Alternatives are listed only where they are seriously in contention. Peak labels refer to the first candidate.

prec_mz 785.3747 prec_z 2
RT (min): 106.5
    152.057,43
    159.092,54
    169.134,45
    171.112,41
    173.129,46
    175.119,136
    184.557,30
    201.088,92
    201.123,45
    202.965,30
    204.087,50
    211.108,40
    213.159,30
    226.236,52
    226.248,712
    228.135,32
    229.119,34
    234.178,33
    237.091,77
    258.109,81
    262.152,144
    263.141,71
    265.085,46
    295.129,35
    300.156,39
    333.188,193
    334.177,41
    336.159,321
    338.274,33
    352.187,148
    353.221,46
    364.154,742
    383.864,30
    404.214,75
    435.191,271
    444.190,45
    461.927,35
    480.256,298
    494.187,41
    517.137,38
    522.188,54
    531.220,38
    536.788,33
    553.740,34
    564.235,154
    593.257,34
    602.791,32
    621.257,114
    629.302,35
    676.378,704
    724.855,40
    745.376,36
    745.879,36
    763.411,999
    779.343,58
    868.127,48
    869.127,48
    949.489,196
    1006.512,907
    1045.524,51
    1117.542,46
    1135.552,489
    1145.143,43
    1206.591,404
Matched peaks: y1 +R = 175.119 | y2 +S = 262.152 | y3 +A = 333.188 | y4 +F = 480.256 | y6 +PV = 676.378 | y7 +S = 763.411 | y8 +W = 949.489 | y9 +G = 1006.512 | y10 +E = 1135.552 | y11 +A = 1206.591 | b2 +C(triox)L = 265.085 | b3 +V = 364.154 | b4 +A = 435.191 | b5 +E = 564.235 | b6 +G = 621.257 | y10-H2O = 1117.542 | a2 = 237.091 | a3 = 336.159 | a6 = 593.257 | internal-VA = 171.112 | internal-AE = 201.088 | internal-LV = 213.159 | internal-AEG = 258.109 | internal-VAE = 300.156 | internal-AEGW = 444.190 | imm. W = 159.092
Best hit: C(triox)LVAEGWSPVFASR (confidence 85%)
Modifications: trioxidation on C1
Theoretical neutral mass: 1568.7293 Da
Mass error: +3.5 ppm
Share of listed intensity explained: 74%
Backbone bonds with an ion: 11 of 13
Precursor neutral mass: 1568.735 Da

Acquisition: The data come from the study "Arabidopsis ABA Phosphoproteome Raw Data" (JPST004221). This one is from Arabidopsis thaliana. Proteins were digested with trypsin. Fragmentation: HCD; instrument: Q Exactive.